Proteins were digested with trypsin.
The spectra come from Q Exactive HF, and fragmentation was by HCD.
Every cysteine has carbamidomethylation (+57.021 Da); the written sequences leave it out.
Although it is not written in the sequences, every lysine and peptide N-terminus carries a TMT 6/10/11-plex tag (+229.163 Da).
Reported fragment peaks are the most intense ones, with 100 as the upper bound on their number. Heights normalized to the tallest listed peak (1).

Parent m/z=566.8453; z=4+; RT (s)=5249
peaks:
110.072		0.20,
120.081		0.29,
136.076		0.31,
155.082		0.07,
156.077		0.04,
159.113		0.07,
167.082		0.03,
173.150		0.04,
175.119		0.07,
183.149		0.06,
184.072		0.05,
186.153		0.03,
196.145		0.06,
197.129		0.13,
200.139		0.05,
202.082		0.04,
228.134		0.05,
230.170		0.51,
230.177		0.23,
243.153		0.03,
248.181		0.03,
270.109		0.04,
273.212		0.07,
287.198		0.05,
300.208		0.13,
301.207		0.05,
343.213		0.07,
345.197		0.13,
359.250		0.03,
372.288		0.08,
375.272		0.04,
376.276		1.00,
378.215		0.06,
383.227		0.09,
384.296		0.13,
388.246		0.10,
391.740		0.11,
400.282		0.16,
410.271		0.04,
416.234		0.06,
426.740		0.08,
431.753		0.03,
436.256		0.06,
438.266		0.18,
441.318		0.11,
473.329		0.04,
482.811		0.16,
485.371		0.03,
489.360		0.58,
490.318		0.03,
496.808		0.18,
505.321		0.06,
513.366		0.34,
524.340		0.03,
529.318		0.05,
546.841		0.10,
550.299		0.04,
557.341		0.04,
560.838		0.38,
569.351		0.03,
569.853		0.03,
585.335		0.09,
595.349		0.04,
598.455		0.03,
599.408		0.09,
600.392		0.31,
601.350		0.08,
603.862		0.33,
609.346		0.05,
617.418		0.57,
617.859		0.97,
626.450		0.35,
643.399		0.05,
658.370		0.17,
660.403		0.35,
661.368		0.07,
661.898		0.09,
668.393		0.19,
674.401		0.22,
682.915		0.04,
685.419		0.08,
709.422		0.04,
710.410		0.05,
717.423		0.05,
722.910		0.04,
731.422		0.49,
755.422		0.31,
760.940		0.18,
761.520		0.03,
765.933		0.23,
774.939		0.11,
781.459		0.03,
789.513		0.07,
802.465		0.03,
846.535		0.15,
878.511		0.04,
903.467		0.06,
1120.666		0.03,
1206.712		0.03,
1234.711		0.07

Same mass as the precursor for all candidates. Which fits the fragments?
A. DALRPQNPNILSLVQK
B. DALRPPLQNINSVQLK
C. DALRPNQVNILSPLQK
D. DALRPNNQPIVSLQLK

Choice B (DALRPPLQNINSVQLK). Tally of matched b and y ions: 9 for A, 17 for B, 8 for C and 9 for D.

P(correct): 99%
Ions assigned: 376.276 is y(1) +K, 489.360 is y(2) +L, 617.418 is y(3) +Q, 345.197 is b(1) +D, 416.234 is b(2) +A, 529.318 is b(3) +L, 685.419 is b(4) +R, 343.213 is b(4)++, 391.740 is b(5)++ +P, 496.808 is b(7)++ +PL, 1120.666 is b(8) +Q, 560.838 is b(8)++, 1234.711 is b(9) +N, 617.859 is b(9)++, 674.401 is b(10)++ +I, 731.422 is b(11)++ +N, 774.939 is b(12)++ +S, 359.250 is y(1)-NH3, 599.408 is y(3)-H2O, 600.392 is y(3)-NH3, 781.459 is y(12)-H2O++, 668.393 is b(4)-NH3, 383.227 is b(5)-NH3++, 431.753 is b(6)-NH3++, 609.346 is b(9)-NH3++, 722.910 is b(11)-NH3++, 765.933 is b(12)-H2O++, 1206.712 is a(9), 184.072 is NS-H2O internal, 200.139 is NI-CO internal, 202.082 is NS internal, 228.134 is NI internal, 436.256 is PPLQ internal, 550.299 is PPLQN internal, 230.170 is whole tag